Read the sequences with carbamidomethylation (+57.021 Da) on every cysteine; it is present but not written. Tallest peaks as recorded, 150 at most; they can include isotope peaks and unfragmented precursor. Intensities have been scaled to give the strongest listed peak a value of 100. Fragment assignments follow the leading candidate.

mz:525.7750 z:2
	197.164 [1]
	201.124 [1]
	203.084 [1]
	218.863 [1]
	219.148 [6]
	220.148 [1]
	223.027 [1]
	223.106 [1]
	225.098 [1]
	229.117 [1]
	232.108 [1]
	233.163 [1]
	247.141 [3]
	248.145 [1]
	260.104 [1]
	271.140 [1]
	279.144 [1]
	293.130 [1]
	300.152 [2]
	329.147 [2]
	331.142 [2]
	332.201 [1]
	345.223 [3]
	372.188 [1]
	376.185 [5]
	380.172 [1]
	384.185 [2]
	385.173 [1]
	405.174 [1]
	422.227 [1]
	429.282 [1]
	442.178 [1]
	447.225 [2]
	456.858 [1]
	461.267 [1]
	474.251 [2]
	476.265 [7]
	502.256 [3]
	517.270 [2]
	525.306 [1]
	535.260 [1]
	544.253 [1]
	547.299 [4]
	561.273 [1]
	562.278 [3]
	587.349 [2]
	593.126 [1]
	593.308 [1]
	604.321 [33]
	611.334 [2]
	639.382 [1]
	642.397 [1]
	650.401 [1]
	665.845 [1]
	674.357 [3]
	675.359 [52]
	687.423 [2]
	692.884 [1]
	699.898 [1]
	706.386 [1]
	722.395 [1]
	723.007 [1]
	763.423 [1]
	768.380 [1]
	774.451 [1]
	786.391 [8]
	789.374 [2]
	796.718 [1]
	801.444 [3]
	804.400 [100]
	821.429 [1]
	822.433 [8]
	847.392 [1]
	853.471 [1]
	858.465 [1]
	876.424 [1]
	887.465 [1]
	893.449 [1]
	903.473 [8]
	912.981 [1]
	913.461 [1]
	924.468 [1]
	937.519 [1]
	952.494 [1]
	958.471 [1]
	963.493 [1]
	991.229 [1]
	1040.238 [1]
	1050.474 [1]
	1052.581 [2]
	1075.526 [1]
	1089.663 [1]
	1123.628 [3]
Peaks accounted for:
201.124,internal-VE-28
203.084,internal-AM
219.148,a2
229.117,internal-VE
247.141,b2
260.104,internal-GAM
300.152,internal-VEA
329.147,internal-EAGA
331.142,internal-AGAM
345.223,y3
376.185,b3
447.225,b4
476.265,y4
547.299,y5
604.321,y6
675.359,y7
786.391,y8-18
804.400,y8
876.424,b9
903.473,y9
Proposed sequence: FVEAGAMAVR 0.99
Mods: none | Error: +2.5 ppm | Intensity explained: 72% | Bond coverage: 8 of 9 | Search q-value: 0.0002 | Neutral mass: 1049.535 Da

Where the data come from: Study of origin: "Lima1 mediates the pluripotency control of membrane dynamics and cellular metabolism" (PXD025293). The specimen is from Mus musculus. Digestion: trypsin. Which instrument? timsTOF Pro. Note that fragments of known charge are reported as if singly charged.